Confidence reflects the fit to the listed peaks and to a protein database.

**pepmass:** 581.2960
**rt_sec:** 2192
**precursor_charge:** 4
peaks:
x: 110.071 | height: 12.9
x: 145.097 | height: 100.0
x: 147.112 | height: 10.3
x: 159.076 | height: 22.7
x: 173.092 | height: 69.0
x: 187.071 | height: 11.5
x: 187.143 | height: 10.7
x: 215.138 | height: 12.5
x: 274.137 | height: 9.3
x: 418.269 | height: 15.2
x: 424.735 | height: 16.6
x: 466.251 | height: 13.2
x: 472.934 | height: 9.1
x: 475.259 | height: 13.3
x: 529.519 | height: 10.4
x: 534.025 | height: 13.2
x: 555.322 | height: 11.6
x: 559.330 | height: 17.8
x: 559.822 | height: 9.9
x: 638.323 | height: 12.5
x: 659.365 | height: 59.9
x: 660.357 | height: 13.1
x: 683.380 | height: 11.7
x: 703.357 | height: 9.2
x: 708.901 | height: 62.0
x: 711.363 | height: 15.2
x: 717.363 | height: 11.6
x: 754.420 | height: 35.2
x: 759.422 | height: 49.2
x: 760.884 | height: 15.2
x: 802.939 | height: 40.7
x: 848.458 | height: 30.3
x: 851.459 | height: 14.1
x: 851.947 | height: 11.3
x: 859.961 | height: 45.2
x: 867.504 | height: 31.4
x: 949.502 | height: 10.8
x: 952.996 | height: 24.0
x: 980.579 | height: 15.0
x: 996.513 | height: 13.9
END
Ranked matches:
1. TATGSGENSTVAEHLIAQHSAIK	firm
PTMs: none
Chemical formula: C97H160N30O36
Taxon: Homo sapiens
Peak assignments: 110.071: imm(H), 145.097: a2, 147.112: y1, 159.076: TG internal, 173.092: b2, 187.071: GE internal, 274.137: b3, 418.269: y4, 472.934: y13(3+), 555.322: y5, 559.330: y10(2+), 659.365: y12(2+), 683.380: y6, 708.901: y13(2+), 717.363: y21(3+), 754.420: y7, 759.422: y14(2+), 802.939: y15(2+), 851.459: y16-NH3(2+), 859.961: y16(2+), 867.504: y8, 952.996: y18(2+), 980.579: y9, 996.513: y19(2+)

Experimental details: The sample material stems from Homo sapiens. How were the ions fragmented? By HCD.